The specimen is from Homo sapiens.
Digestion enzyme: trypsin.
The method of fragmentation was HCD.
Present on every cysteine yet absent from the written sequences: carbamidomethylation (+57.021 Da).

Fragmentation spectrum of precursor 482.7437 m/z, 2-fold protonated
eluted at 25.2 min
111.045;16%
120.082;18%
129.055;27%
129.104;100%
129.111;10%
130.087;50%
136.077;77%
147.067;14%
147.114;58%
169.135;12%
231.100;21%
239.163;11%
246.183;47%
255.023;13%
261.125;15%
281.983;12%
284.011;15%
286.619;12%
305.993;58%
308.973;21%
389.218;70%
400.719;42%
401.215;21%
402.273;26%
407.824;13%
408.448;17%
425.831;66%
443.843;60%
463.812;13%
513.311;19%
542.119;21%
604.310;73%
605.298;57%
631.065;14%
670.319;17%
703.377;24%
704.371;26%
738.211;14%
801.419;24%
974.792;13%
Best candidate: YPVSQ[+0.9840]QNK - 0.65; else YPVSQQN[+0.9840]K - 0.25; else YPVSQQ[+0.9840]NK - 0.05
Protein: Tyrosine-protein kinase BTK (BTK, Q06187)
Residues: 375-382
Species: Homo sapiens
Observed mass: 963.473 Da
Fragment matches for the first candidate:
111.045;16% "?"
120.082;18% "?"
129.055;27% "?"
129.104;100% "y(1)-H2O"
129.111;10% "?"
130.087;50% "y(1)-NH3"
136.077;77% "imm(Y)"
147.067;14% "?"
147.114;58% "y(1)"
169.135;12% "?"
231.100;21% "?"
239.163;11% "?"
246.183;47% "?"
255.023;13% "?"
261.125;15% "b(2)"
281.983;12% "?"
284.011;15% "?"
286.619;12% "?"
305.993;58% "?"
308.973;21% "?"
389.218;70% "y(3)"
400.719;42% "?"
401.215;21% "y(7)++"
402.273;26% "?"
407.824;13% "?"
408.448;17% "?"
425.831;66% "?"
443.843;60% "?"
463.812;13% "?"
513.311;19% "?"
542.119;21% "?"
604.310;73% "?"
605.298;57% "y(5)"
631.065;14% "?"
670.319;17% "?"
703.377;24% "?"
704.371;26% "y(6)"
738.211;14% "?"
801.419;24% "y(7)"
974.792;13% "?"